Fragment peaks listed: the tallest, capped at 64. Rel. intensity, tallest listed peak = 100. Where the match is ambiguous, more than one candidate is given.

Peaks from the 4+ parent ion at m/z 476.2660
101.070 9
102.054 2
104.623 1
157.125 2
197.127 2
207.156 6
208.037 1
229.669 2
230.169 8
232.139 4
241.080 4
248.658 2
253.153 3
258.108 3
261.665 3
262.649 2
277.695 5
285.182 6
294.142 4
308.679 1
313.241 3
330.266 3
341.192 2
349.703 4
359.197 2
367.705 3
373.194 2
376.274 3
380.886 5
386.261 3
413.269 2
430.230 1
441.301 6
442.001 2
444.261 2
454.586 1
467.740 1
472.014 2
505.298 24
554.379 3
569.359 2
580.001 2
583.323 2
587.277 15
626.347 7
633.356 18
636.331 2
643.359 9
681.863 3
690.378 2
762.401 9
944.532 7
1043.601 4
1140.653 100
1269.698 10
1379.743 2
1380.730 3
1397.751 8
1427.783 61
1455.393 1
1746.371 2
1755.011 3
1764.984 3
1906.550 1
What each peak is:
232.139: y2
587.277: y5
294.142: y5++
944.532: y6
1043.601: y7
1140.653: y8
380.886: y8+++
1269.698: y9
1397.751: y10
1755.011: y11
505.298: b2
253.153: b2++
633.356: b3
762.401: b4
430.230: b5++
626.347: y9-H2O++
1379.743: y10-H2O
1380.730: y10-NH3
690.378: y10-H2O++
441.301: b2-CH4SO
569.359: b3-CH4SO
373.194: b4-NH3++
472.014: precursor-NH3++++
197.127: internal PV
258.108: internal QE
101.070: Imm-Q
102.054: Imm-E
230.169: cleaved tag
Proposed sequence: M(+15.99)K(+229.16)QEPVK(+229.16)PEEGR, 99%
Modified residues: oxidation on M1, a TMT 6/10/11-plex tag on K2 and a TMT 6/10/11-plex tag on K7
Calculated monoisotopic mass: 1901.0446 Da
Matched intensity: 63%
Cleavages seen: 8 of 11
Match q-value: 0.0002
Neutral mass: 1901.035 Da

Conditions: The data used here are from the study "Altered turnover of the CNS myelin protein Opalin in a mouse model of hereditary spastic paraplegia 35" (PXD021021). The sample under study is from Mus musculus. Myelin purified from brain by sucrose gradient; acetone precipitation, DTT reduction, acrylamide alkylation, trypsin digestion, TMTsixplex labelling, OFFGEL fractionation (12 fractions), StageTip desalting; Easy-nLC C18 60 min gradient, Orbitrap Velos HCD top10. Sample details: material: brain myelin; mixed conditions: wild type and FA2H knockout at 6, 13 and 17 months. The proteins were cleaved with trypsin. The measurements were made on LTQ Orbitrap Velos. Where isotope peaks gave a fragment's charge, it was converted to its singly charged m/z.